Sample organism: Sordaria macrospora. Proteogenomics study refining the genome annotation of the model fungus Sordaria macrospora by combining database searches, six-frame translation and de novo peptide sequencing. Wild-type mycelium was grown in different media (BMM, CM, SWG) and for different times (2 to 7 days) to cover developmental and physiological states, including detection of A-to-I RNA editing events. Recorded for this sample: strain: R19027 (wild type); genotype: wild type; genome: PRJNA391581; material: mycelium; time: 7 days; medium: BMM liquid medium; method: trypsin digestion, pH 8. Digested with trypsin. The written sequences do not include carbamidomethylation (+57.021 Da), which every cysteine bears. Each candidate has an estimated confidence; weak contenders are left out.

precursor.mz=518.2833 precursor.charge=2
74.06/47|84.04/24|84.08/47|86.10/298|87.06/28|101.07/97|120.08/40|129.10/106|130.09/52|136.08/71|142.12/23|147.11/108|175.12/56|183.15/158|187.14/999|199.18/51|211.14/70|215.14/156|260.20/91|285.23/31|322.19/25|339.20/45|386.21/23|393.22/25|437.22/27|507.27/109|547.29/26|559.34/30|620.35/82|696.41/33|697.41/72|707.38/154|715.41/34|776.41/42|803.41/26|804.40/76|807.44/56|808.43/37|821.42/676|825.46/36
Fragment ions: 175.12 -> y1 +R, 322.19 -> y2 +F, 393.22 -> y3 +A, 507.27 -> y4 +N, 620.35 -> y5 +L, 707.38 -> y6 +S, 821.42 -> y7 +N, 215.14 -> b2 +TI, 804.40 -> y7-NH3, 74.06 -> a1, 187.14 -> a2, 86.10 -> imm L/I, 87.06 -> imm N, 120.08 -> imm F
Ranking: {"TINSLNAFR": "almost certain, 99%"}
Mods: none
Theoretical neutral mass: 1034.5509 Da
Share of listed intensity explained: 66%
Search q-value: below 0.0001
Protein match: Dol-P-Man:Man(5)GlcNAc(2)-PP-Dol alpha-1,3-mannosyltransferase (SMACR_03603, A0A8S9A2E4)
Position in protein: 108-116
Protein's organism: Sordaria macrospora
Stretches of unproven order: T1-I2